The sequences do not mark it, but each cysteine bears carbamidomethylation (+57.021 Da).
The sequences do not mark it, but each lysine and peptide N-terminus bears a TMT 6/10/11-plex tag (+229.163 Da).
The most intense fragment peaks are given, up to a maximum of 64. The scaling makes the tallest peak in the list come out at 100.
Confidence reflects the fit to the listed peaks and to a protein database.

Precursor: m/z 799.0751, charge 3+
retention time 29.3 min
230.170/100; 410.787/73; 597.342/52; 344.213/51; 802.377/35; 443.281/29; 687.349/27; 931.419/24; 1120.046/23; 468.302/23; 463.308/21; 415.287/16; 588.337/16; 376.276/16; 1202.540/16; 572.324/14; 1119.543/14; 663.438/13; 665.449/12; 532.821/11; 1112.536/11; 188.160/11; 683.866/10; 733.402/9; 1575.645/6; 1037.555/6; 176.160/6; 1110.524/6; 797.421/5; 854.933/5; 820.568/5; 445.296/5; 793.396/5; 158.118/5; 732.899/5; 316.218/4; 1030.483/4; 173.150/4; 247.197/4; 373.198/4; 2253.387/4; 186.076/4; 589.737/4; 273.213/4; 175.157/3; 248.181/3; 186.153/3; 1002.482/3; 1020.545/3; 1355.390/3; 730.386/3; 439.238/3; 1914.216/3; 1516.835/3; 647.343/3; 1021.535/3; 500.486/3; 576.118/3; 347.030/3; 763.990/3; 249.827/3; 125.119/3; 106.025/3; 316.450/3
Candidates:
  NVEDDEVGDEEDKSK 0.99
PTMs: only the fixed ones | Calculated monoisotopic mass: 2394.2007 Da | Error: +1.2 ppm | Explained intensity: 73% | Organism: Mus musculus | Precursor neutral mass: 2394.203 Da | Residues whose order the peaks leave open: G8-D9
Interpreted peaks: 230.170 = whole tag | 316.218 = a1+ | 344.213 = b1+ | 376.276 = y1+ | 410.787 = y3++ | 415.287 = a2+ | 443.281 = b2+ | 445.296 = y2-H2O+ | 463.308 = y2+ | 468.302 = y4++ | 532.821 = y5++ | 572.324 = b3+ | 588.337 = y6-H2O++ | 597.342 = y6++ | 687.349 = b4+ | 732.899 = y9++ | 793.396 = parent-NH3+++ | 797.421 = y10++ | 802.377 = b5+ | 820.568 = y3+ | 854.933 = y11++ | 931.419 = b6+ | 1030.483 = b7+ | 1202.540 = b9+ | 1575.645 = b12+

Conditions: The sample was prepared from Mus musculus. Conditions of this sample: strain: C57BL/6 background; material: tibialis anterior muscle; health: mixed: healthy and Duchenne muscular dystrophy models; multiplexed genotypes: wild type, mdx, mdx52 (3 mice each); fraction: IEF fraction 09. For digestion, trypsin was used. Run on Q Exactive, fragmented with HCD.